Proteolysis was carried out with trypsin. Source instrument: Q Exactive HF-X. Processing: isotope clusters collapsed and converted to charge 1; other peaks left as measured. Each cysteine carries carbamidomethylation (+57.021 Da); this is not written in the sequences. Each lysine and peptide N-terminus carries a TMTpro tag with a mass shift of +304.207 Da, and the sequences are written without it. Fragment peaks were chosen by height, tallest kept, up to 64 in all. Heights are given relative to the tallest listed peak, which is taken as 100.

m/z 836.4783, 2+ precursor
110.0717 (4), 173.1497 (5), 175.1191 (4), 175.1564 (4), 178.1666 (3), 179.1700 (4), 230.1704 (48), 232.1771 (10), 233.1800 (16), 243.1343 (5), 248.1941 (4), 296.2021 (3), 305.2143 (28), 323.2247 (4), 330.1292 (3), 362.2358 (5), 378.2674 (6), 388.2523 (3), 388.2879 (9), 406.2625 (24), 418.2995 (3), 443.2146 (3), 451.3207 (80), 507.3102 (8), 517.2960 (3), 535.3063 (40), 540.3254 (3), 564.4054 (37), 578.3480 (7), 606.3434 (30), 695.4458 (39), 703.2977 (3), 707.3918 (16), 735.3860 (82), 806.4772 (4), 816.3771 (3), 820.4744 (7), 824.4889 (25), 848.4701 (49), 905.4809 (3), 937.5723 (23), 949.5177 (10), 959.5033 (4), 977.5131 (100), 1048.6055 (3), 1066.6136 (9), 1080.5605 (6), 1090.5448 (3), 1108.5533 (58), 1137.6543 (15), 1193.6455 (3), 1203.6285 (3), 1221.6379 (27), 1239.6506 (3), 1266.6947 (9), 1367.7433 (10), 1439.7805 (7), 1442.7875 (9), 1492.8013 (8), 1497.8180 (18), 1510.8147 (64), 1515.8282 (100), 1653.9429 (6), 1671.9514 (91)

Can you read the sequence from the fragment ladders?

Precursor neutral mass is 1670.942 Da (m/z 836.4783, charge state 2+).

The y series is read from the C-terminus and starts from water plus a proton (19.018):
y1 451.3207: +432.3029 = K(+304.21)
y2 564.4054: +113.0847 = L/I
y3 695.4458: +131.0404 = M
y4 824.4889: +129.0431 = E
y5 937.5723: +113.0834 = L/I
y6 1066.6136: +129.0413 = E
y7 1137.6543: +71.0407 = A
y8 1266.6947: +129.0404 = E
Step from the final y ion to the whole peptide (MH+): 405.25 = T with the terminal +304.21

Take a proton (1.007) as the start and read the b series from the N-terminus:
b1 406.2625: +405.2552 = T with the terminal +304.21
b2 535.3063: +129.0438 = E
b3 606.3434: +71.0371 = A
b4 735.3860: +129.0426 = E
b5 848.4701: +113.0841 = L/I
b6 977.5131: +129.0430 = E
b7 1108.5533: +131.0402 = M
b8 1221.6379: +113.0846 = L/I
Subtract the last b ion from the whole peptide (MH+, less water): 432.30 = K(+304.21)

The match is the peptide TEAELEMLK. Its calculated mass is 1670.941 Da. The steps do not tell L from I, so the letters chosen there are not shown by the ladders.

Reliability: 0.99
Ions assigned:
| m/z | ion |
|---|---|
| 243.1343 | int. EL |
| 305.2143 | intact tag |
| 330.1292 | int. EAE |
| 378.2674 | a1 |
| 406.2625 | b1 |
| 443.2146 | int. EAEL |
| 451.3207 | y1 |
| 507.3102 | a2 |
| 517.2960 | b2-H2O |
| 535.3063 | b2 |
| 564.4054 | y2 |
| 578.3480 | a3 |
| 606.3434 | b3 |
| 695.4458 | y3 |
| 707.3918 | a4 |
| 735.3860 | b4 |
| 806.4772 | y4-H2O |
| 820.4744 | a5 |
| 824.4889 | y4 |
| 848.4701 | b5 |
| 937.5723 | y5 |
| 949.5177 | a6 |
| 959.5033 | b6-H2O |
| 977.5131 | b6 |
| 1048.6055 | y6-H2O |
| 1066.6136 | y6 |
| 1080.5605 | a7 |
| 1090.5448 | b7-H2O |
| 1108.5533 | b7 |
| 1137.6543 | y7 |
| 1193.6455 | a8 |
| 1203.6285 | b8-H2O |
| 1221.6379 | b8 |
| 1266.6947 | y8 |
| 1671.9514 | precursor |